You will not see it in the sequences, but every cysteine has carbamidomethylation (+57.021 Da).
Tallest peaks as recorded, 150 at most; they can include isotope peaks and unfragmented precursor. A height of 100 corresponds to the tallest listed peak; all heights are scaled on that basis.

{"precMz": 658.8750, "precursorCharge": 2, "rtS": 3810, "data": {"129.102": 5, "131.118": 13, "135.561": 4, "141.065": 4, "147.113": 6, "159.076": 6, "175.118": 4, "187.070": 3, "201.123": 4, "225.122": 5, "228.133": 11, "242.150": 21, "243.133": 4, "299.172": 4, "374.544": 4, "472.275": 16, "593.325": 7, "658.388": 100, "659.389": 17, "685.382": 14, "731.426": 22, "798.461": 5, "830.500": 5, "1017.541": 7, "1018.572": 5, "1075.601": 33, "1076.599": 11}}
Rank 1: IQGSTVAESVVVK
P(correct): 0.90
Competing matches: none in contention
Elemental formula: C57H101N15O20; Calculated monoisotopic mass: 1315.7347 Da; Precursor error: +0.5 ppm; Explained intensity: 38%; Backbone bonds with an ion: 5 of 12; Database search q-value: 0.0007; Organism: Chlamydomonas reinhardtii; Measured neutral mass: 1315.735 Da
Peaks accounted for: y1-H2O at 129.102, y1 at 147.113, int TV at 201.123, b2-NH3 at 225.122, b2 at 242.150, b3 at 299.172, y12-H2O^2 at 593.325, y7 at 731.426, y8 at 830.500, y10 at 1018.572, y11 at 1075.601, y11 13C at 1076.599

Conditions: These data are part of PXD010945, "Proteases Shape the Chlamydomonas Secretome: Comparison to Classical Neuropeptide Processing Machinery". The specimen is from Chlamydomonas reinhardtii. Recorded for this sample: material: soluble secretome of mating gametes; extract: SDS-PAGE gel slice, tryptic digest. Digestion of the proteins employed trypsin. Acquisition instrument: Orbitrap Fusion.